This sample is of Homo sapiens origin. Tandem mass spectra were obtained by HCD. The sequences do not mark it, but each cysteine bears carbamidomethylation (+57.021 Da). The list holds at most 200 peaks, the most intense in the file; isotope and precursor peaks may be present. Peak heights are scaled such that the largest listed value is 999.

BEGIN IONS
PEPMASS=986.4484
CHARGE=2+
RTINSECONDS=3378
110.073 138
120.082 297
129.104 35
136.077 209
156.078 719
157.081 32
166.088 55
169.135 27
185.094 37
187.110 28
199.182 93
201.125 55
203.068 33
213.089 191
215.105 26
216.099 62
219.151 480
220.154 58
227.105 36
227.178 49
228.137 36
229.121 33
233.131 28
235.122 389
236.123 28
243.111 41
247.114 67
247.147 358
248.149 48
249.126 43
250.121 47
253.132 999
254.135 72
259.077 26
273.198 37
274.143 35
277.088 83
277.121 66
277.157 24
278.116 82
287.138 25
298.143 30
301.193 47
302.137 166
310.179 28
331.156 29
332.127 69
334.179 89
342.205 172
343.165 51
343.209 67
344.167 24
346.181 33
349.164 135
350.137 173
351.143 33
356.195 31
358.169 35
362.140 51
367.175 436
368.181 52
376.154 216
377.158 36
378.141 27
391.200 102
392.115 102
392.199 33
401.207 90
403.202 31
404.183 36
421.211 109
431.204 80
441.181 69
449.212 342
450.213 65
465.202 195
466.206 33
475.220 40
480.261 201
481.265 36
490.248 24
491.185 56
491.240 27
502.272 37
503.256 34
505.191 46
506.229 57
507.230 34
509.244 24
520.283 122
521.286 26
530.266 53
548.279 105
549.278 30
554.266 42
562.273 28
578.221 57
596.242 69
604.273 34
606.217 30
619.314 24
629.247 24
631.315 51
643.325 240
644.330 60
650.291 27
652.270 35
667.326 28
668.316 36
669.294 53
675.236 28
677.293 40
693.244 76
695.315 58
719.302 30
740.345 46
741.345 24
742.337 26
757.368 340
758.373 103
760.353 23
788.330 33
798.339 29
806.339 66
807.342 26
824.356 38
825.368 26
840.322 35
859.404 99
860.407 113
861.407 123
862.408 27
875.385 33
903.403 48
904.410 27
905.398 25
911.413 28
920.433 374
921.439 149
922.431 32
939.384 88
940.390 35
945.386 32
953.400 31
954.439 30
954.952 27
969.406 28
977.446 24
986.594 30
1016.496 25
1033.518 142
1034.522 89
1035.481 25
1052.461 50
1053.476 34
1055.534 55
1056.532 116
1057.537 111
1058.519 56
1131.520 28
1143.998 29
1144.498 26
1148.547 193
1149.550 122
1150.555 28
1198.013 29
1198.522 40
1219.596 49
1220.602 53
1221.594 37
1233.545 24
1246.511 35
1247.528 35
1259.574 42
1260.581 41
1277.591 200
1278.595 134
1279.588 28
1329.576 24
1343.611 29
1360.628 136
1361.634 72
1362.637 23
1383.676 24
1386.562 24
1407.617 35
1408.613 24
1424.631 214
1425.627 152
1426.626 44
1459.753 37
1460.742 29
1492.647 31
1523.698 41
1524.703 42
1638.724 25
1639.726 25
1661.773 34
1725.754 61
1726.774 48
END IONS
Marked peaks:
| m/z | ion |
|---|---|
| 110.073 | immonium H |
| 120.082 | immonium F |
| 136.077 | immonium Y |
| 156.078 | y1 |
| 157.081 | y1 13C |
| 187.110 | internal DV-28 |
| 201.125 | internal DL-28 |
| 203.068 | internal SD |
| 215.105 | internal DV |
| 219.151 | a2 |
| 220.154 | a2 13C |
| 228.137 | internal IN |
| 229.121 | internal DL |
| 235.122 | y2-18 |
| 236.123 | y2-18 13C |
| 247.114 | internal VM(+15.99) |
| 247.147 | b2 |
| 248.149 | b2 13C |
| 250.121 | internal YN-28 |
| 253.132 | y2 |
| 254.135 | y2 13C |
| 259.077 | internal M(+15.99)E-18 |
| 277.088 | internal M(+15.99)E |
| 277.157 | internal LY |
| 278.116 | internal YN |
| 302.137 | internal SDV |
| 332.127 | internal FSD-18 |
| 334.179 | b3 |
| 349.164 | y3-18 |
| 350.137 | internal FSD |
| 351.143 | internal FSD 13C |
| 362.140 | internal DVM(+15.99) |
| 367.175 | y3 |
| 368.181 | y3 13C |
| 376.154 | internal VM(+15.99)E |
| 377.158 | internal VM(+15.99)E 13C |
| 391.200 | internal LYN |
| 392.115 | internal M(+15.99)ED |
| 392.199 | internal LYN 13C |
| 421.211 | a4 |
| 441.181 | internal YNY |
| 449.212 | b4 |
| 450.213 | b4 13C |
| 480.261 | y4 |
| 481.265 | y4 13C |
| 491.185 | internal DVM(+15.99)E |
| 506.229 | internal DLYN |
| 507.230 | internal DLYN 13C |
| 520.283 | a5 |
| 521.286 | a5 13C |
| 530.266 | b5-18 |
| 548.279 | b5 |
| 549.278 | b5 13C |
| 554.266 | internal LYNY |
| 631.315 | b6-64 |
| 643.325 | y5 |
| 644.330 | y5 13C |
| 695.315 | b6 |
| 740.345 | y6-17 |
| 741.345 | y6-17 13C |
| 757.368 | y6 |
| 758.373 | y6 13C |
| 760.353 | b7-64 |
| 806.339 | b7-18 |
| 807.342 | b7-18 13C |
| 824.356 | b7 |
| 875.385 | b8-64 |
| 903.403 | y7-17 |
| 904.410 | y7-17 13C |
| 920.433 | y7 |
| 921.439 | y7 13C |
| 939.384 | b8 |
| 940.390 | b8 13C |
| 977.446 | p-18^2+ |
| 1016.496 | y8-17 |
| 1033.518 | y8 |
| 1034.522 | y8 13C |
| 1052.461 | b9 |
| 1131.520 | y9-17 |
| 1148.547 | y9 |
| 1149.550 | y9 13C |
| 1150.555 | y9 13C2 |
| 1259.574 | y10-18 |
| 1260.581 | y10-18 13C |
| 1277.591 | y10 |
| 1278.595 | y10 13C |
| 1279.588 | y10 13C2 |
| 1329.576 | b11 |
| 1360.628 | y11-64 |
| 1361.634 | y11-64 13C |
| 1362.637 | y11-64 13C2 |
| 1424.631 | y11 |
| 1425.627 | y11 13C |
| 1426.626 | y11 13C2 |
| 1492.647 | b12 |
| 1523.698 | y12 |
| 1524.703 | y12 13C |
| 1638.724 | y13 |
| 1639.726 | y13 13C |
| 1725.754 | y14 |
Best match: VFSDVM(+15.99)EDLYNYINPH
Match confidence: 99%
Elemental formula: C89H126N20O29S
Calculated monoisotopic mass: 1970.8720 Da
Precursor mass error: +5.2 ppm
Matched intensity: 71%
Cleavages seen: 14 of 15
Protein's organism: Homo sapiens
Precursor neutral mass: 1970.882 Da
Order not shown by the fragments: V1-F2